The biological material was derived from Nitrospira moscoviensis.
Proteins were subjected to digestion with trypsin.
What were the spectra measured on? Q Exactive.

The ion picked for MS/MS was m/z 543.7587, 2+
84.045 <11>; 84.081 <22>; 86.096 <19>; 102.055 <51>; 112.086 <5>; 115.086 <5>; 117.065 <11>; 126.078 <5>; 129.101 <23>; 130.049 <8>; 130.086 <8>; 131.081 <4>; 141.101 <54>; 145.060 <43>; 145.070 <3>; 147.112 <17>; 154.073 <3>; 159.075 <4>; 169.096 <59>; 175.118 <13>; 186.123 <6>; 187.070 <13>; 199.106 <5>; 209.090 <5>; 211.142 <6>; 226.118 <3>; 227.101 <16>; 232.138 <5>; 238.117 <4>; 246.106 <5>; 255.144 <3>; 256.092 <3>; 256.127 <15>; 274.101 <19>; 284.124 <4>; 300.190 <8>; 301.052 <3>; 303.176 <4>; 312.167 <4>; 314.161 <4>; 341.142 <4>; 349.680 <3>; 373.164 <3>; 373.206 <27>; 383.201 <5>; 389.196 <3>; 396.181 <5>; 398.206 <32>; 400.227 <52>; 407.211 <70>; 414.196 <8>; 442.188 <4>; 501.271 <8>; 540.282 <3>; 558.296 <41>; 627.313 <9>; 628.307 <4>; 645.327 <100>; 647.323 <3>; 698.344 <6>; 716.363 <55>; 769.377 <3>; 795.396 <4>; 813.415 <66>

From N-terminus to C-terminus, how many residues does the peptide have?
12 residues in total.

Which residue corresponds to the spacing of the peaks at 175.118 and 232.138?
Subtraction gives 57.020, which matches the residue mass of glycine (G) (57.021).

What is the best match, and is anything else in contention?
SGEPASGTPAGR
Probability correct: 0.99
Could also be: nothing close

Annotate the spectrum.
{"84.05": "immonium E-H2O", "102.06": "immonium E", "112.09": "immonium R-NH3", "117.07": "a_2", "131.08": "internal AS-CO", "141.10": "internal PA-CO", "145.06": "b_2", "159.08": "internal AS", "169.10": "internal PA", "175.12": "y_1", "187.07": "internal GE", "199.11": "internal TP", "209.09": "internal EP-H2O", "226.12": "internal PAG", "227.10": "internal EP", "232.14": "y_2", "238.12": "internal PAS-H2O", "246.11": "a_3", "256.09": "b_3-H2O", "256.13": "internal PAS", "274.10": "b_3", "284.12": "internal GEP", "303.18": "y_3", "314.16": "y_7-H2O 2+", "349.68": "y_8-H2O 2+", "383.20": "y_4-NH3", "398.21": "y_9-H2O 2+", "400.23": "y_4", "407.21": "y_9 2+", "414.20": "a_5", "442.19": "b_5", "501.27": "y_5", "540.28": "y_6-H2O", "558.30": "y_6", "627.31": "y_7-H2O", "645.33": "y_7", "716.36": "y_8", "813.42": "y_9"}

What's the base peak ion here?
The m/z 645.327 peak is y_7, meaning the last 7 residues (SGTPAGR), charge 1+.